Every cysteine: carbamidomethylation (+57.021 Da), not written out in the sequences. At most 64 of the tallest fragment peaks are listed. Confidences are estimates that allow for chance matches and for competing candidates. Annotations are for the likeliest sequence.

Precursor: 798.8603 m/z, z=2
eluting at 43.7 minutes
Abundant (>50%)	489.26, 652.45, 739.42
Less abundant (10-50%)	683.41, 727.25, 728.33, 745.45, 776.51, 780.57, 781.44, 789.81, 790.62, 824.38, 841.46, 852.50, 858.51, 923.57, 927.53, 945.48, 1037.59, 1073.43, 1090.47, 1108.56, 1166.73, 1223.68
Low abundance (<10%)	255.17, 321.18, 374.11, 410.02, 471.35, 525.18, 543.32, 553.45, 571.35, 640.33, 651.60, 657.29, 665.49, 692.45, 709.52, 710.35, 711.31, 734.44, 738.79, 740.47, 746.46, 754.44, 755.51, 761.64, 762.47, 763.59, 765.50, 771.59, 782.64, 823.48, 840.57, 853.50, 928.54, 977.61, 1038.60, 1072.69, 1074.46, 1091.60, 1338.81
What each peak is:
y(3): 321.18
b(4): 374.11
y(5)-H2O: 471.35
y(5): 489.26
b(6)-NH3: 543.32
y(6): 652.45
b(7)-NH3: 657.29
b(8)-H2O or y(14)++: 727.25
b(8)-NH3: 728.33
y(7): 739.42
y(7) 13C: 740.47
b(8): 745.45
b(8) 13C: 746.46
parent-H2O++: 789.81
b(9)-H2O: 840.57
b(9)-NH3: 841.46
y(8): 852.50
y(8) 13C: 853.50
b(9): 858.51
y(9): 923.57
b(10)-H2O: 927.53
b(10)-H2O 13C: 928.54
b(10): 945.48
y(10): 1037.59
y(10) 13C: 1038.60
b(11)-H2O: 1090.47
b(11)-H2O 13C: 1091.60
b(11): 1108.56
y(11): 1166.73
y(12): 1223.68
y(13): 1338.81
Candidates:
  SGNDGENALSYPASSK, 0.99
PTMs: none
Elemental formula: C65H101N19O28
Matched intensity: 67%
Cleavages seen: 10 of 15
Source protein: Cell wall-associated protease (wprA, P54423)
Species: Bacillus subtilis

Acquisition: Sample organism: Bacillus subtilis subsp. subtilis str. 168. The sample: strain: 168 trp+; material: cells; extract: trypsin digest; method: LTQ Orbitrap Elite, CID. Protein cleavage by trypsin. Fragmentation technique: CID. MS2 resolution: low (0.5 m/z tolerance).